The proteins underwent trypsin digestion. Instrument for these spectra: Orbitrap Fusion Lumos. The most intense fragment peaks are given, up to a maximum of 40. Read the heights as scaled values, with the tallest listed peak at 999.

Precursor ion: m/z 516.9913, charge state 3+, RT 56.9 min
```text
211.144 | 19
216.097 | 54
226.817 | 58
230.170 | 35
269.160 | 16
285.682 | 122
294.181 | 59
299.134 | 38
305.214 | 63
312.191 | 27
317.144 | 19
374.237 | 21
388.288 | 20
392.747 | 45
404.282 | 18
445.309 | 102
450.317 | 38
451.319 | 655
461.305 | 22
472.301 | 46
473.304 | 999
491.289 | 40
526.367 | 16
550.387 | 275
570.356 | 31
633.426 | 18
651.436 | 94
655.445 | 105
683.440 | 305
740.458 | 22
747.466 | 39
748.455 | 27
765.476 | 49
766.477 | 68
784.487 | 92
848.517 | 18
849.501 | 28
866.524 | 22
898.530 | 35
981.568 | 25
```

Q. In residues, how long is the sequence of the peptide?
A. Its length is 9 residues.

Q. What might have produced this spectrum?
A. (tmtpro)-PAPLTNTVK(tmtpro), 0.99

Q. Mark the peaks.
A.
mz,ion
473.304,b(2)
451.319,y(1)
683.440,b(4)
550.387,y(2)
655.445,a(4)
445.309,a(2)
651.436,y(3)
784.487,b(5)
766.477,b(5)-H2O
305.214,tag ion
294.181,internal-PLT-H2O
216.097,internal-TN
765.476,y(4)
747.466,y(4)-H2O
299.134,internal-TNT-H2O
898.530,b(6)
570.356,b(3)
849.501,y(5)-NH3
748.455,y(4)-NH3
312.191,internal-PLT
981.568,b(7)-H2O
866.524,y(5)
374.237,y(4)-H2O 2+
211.144,internal-PL
317.144,internal-TNT
848.517,y(5)-H2O
633.426,y(3)-H2O

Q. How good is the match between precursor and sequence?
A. Computed m/z 516.9917, giving -0.7 ppm error.

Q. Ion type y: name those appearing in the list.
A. y1, y2, y3, y4 and y5.

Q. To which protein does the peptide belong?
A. Adventurous gliding motility protein R (B9G79_14325, A0A1Z3NDL7), residues 70 to 78 (not unique: other genes encoding it, 1).

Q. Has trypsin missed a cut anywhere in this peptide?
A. No site was missed.